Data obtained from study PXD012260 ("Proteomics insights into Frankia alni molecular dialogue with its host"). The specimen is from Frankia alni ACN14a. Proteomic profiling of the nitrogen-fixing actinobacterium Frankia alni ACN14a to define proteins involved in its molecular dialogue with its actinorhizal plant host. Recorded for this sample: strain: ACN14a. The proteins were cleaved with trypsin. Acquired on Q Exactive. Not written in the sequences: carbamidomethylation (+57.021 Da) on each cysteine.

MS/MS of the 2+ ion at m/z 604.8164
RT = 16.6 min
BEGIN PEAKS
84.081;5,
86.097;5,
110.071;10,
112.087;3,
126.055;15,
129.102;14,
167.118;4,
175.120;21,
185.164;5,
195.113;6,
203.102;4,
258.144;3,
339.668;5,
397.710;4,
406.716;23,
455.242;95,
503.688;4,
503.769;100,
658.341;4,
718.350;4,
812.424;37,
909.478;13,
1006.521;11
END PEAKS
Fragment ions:
175.120 y1
812.424 y8
406.716 y8++
909.478 y9
455.242 y9++
1006.521 y10
503.769 y10++
203.102 b2
397.710 y8-H2O++
167.118 int(PP-CO)
195.113 int(PP)
112.087 imm R-NH3
Putative peptide: TTPPPGTTPPSR (90%)
Elemental formula: C52H85N15O18
Error: -1.2 ppm
Protein match: Uncharacterized protein (FRAAL1251, Q0RRA8)
Position in protein: 36-47
Taxon: Frankia alni
Observed mass: 1207.618 Da
Residues the ladder does not order: P5-S11